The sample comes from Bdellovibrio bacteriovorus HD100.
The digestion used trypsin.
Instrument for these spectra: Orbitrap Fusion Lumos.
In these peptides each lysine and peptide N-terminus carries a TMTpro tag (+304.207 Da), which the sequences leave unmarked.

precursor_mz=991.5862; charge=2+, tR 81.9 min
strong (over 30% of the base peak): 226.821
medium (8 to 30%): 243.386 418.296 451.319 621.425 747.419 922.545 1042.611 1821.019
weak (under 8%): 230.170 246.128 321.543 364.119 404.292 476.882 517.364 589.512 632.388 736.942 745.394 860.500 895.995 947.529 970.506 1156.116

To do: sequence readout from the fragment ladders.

Precursor m/z 991.5862, charge 2+, neutral mass 1981.158 Da.

y series, reading in from the C-terminus, initial value water plus a proton (19.018):
y1 451.319: +432.301 = K(+304.21)
y3 621.425: +170.106 = possibly A + V, or G + L/I
y? 922.545: +301.120 = possibly D + W
Delta (MH+ - last y): 1059.62 = a gap, left open

b series, N-terminal end first, starting from the mass of a proton (1.007):
b1 418.296: +417.289 = L/I with the terminal +304.21
b2 517.364: +99.068 = V
b3 632.388: +115.024 = D
b4 747.419: +115.031 = D
b5 860.500: +113.081 = L/I
b6 947.529: +87.029 = S

Given the precursor mass, the b ion at 947.529 and the y ion at 922.545 break bonds that are 113.10 apart: L/I

The steps fix LVDDLSL[301.120 Da][170.106 Da]K, where a mass stands for residues that they leave open. Each L may be isoleucine.

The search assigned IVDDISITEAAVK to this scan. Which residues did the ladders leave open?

Gap 301.120 -> TEA (301.127)
Gap 170.106 -> AV (170.106)
The peptide's calculated mass is 1981.159 Da.

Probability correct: 99%
Peak identities: b1 at 418.296, y1 at 451.319, b2 at 517.364, y3 at 621.425, b3 at 632.388, b4 at 747.419, b5 at 860.500, y6 at 922.545, b6 at 947.529, b7-H2O at 1042.611